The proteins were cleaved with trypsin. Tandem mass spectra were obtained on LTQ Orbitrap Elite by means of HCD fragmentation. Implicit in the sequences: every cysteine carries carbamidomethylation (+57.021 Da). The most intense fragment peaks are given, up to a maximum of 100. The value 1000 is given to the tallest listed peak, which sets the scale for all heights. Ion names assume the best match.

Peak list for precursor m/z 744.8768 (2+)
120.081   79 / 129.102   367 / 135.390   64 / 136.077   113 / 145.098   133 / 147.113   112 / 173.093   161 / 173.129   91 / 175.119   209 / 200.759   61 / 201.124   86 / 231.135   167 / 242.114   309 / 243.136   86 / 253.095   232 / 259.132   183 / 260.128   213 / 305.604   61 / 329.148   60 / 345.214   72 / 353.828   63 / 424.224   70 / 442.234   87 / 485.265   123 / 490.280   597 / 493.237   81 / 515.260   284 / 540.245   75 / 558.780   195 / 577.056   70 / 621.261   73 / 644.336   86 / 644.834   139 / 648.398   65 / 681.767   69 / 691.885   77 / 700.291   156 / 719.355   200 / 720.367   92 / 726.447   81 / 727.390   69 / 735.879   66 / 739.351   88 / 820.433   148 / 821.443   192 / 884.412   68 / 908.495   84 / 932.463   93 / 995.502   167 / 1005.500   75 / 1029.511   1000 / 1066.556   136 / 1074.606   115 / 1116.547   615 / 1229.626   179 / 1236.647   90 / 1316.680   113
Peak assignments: 175.119: y1+ +R; 490.280: y4+ +PAF; 719.355: y6+ +ND; 932.463: y8+ +NV; 1029.511: y9+ +P; 515.260: y9++; 1116.547: y10+ +S; 558.780: y10++; 1229.626: y11+ +I; 1316.680: y12+ +S; 173.093: b2+ +TA; 260.128: b3+ +S; 242.114: b3-H2O+; 442.234: b5-H2O+; 145.098: a2+; 735.879: prec-H2O++; 173.129: int. SI-CO; 201.124: int. SI; 329.148: int. VND; 540.245: int. PNVND; 120.081: imm F
Suggested sequence: TASISPNVNDPAFR
Assignment confidence: 99%
Runners-up: nothing close
Precursor mass error: +1.5 ppm
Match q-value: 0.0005
Observed mass: 1487.739 Da
Order taken from the database: T1-A2, N7-V8, N9-D10, P11-F13